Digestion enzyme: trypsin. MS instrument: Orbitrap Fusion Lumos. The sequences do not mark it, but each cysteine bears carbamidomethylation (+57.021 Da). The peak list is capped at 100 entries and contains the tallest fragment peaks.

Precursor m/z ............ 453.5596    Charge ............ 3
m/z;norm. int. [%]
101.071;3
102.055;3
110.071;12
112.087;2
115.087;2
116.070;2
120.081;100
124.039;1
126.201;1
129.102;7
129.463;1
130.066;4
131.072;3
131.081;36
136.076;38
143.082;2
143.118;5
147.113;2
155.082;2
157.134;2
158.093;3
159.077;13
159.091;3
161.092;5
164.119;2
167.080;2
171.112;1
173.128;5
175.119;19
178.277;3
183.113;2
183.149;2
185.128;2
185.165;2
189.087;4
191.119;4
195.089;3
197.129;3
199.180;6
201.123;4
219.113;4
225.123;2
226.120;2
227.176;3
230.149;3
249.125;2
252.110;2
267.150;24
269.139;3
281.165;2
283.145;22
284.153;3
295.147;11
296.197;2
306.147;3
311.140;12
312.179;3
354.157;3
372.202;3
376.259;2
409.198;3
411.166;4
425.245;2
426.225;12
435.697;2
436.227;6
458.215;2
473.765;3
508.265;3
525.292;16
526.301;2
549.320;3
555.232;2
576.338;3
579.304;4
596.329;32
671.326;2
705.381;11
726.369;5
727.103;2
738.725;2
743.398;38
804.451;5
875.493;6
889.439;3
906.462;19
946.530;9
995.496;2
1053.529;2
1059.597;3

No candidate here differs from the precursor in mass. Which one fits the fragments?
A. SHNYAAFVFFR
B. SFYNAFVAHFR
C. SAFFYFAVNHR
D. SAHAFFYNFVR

(C)
Ion types: b and y; matched: 1 for A, 1 for B, 11 for C and 2 for D.

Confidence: 99%
Identified fragments:
* 120.081 = imm(F)
* 743.398 = y6
* 136.076 = imm(Y)
* 131.081 = a2
* 596.329 = y5
* 267.150 = internal FF-CO
* 283.145 = internal FY-CO
* 175.119 = y1
* 906.462 = y7
* 525.292 = y4
* 159.077 = b2
* 110.071 = imm(H)
* 426.225 = y3
* 311.140 = internal FY
* 295.147 = internal FF
* 726.369 = y6-NH3
* 143.118 = internal AV-CO
* 579.304 = y5-NH3
* 191.119 = internal AF-CO
* 219.113 = internal AF
* 508.265 = y4-NH3
* 158.093 = y1-NH3
* 889.439 = y7-NH3
* 372.202 = y6++
* 306.147 = b3
* 312.179 = y2
* 409.198 = y3-NH3
* 1053.529 = y8
* 252.110 = internal NH
* 112.087 = imm(R-NH3)
* 171.112 = internal AV